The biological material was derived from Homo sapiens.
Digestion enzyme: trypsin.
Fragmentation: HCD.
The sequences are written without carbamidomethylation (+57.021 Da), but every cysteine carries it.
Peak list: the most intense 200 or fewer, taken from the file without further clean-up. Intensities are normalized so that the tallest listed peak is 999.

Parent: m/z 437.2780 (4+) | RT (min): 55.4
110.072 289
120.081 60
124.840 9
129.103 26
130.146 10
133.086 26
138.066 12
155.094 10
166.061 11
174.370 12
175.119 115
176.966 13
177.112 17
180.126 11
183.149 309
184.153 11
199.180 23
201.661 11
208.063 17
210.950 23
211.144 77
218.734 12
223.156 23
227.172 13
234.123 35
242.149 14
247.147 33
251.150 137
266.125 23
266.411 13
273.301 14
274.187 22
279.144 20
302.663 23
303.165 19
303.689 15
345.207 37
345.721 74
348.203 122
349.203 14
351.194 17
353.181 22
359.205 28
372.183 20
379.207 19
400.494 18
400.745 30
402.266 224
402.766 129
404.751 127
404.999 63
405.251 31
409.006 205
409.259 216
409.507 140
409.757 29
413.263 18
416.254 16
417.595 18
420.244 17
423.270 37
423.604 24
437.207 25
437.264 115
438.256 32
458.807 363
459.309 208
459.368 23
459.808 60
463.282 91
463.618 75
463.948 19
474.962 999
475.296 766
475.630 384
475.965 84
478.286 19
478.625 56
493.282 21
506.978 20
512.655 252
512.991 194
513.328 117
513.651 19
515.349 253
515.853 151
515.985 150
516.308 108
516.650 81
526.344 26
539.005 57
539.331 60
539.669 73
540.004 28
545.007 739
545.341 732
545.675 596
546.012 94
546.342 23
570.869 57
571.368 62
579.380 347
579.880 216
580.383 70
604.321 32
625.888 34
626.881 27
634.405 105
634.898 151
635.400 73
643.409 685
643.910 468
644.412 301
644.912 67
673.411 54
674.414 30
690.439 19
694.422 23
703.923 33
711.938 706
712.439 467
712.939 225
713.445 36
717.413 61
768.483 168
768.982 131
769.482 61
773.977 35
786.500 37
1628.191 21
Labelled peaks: 175.119 = y1 +R; 274.187 = y2 +V; 690.439 = y5 +FLR; 345.721 = y5++; 402.266 = y6++ +L; 458.807 = y7++ +L; 515.349 = y8++ +L; 579.380 = y9++ +Q; 643.409 = y10++ +Q; 711.938 = y11++ +H; 474.962 = y11+++; 768.483 = y12++ +L; 512.655 = y12+++; 545.007 = y13+++ +P; 409.006 = y13++++; 211.144 = b2 +LP; 359.205 = b6++; 786.500 = b13++; 413.263 = y3-NH3; 526.344 = y4-NH3; 673.411 = y5-NH3; 570.869 = y9-NH3++; 634.898 = y10-NH3++; 463.282 = b8-H2O++; 183.149 = a2; 223.156 = int(LH-CO); 242.149 = int(QL); 251.150 = int(LH); 266.125 = int(HQ); 348.203 = int(PLH); 379.207 = int(LHQ); 604.321 = int(PLHQQ); 110.072 = imm. H; 120.081 = imm. F; 184.153 = a2 13C; 349.203 = int(PLH) 13C; 402.766 = y6++ 13C; 409.259 = y13++++ 13C; 409.507 = y13++++ 13C2; 409.757 = y13++++ 13C3; 459.309 = y7++ 13C; 459.808 = y7++ 13C2; 475.296 = y11+++ 13C; 475.630 = y11+++ 13C2; 475.965 = y11+++ 13C3; 512.991 = y12+++ 13C; 513.328 = y12+++ 13C2; 515.853 = y8++ 13C; 545.341 = y13+++ 13C; 545.675 = y13+++ 13C2; 546.012 = y13+++ 13C3; 571.368 = y9-NH3++ 13C; 579.880 = y9++ 13C; 580.383 = y9++ 13C2; 635.400 = y10-NH3++ 13C; 643.910 = y10++ 13C; 644.412 = y10++ 13C2; 644.912 = y10++ 13C3; 674.414 = y5-NH3 13C; 712.439 = y11++ 13C; 712.939 = y11++ 13C2; 713.445 = y11++ 13C3; 768.982 = y12++ 13C; 769.482 = y12++ 13C2
Top hit: LPLHQQLLLFLRVR (very strong, 99%)
Mods: none | Elemental formula: C83H140N24O17 | Calculated mass: 1745.0828 Da | Precursor error: +0.0 ppm | Explained intensity: 85% | Cleavages seen: 11 of 13 | Protein match: BPI fold-containing family B member 3 (BPIFB3, P59826) | Taxon: Homo sapiens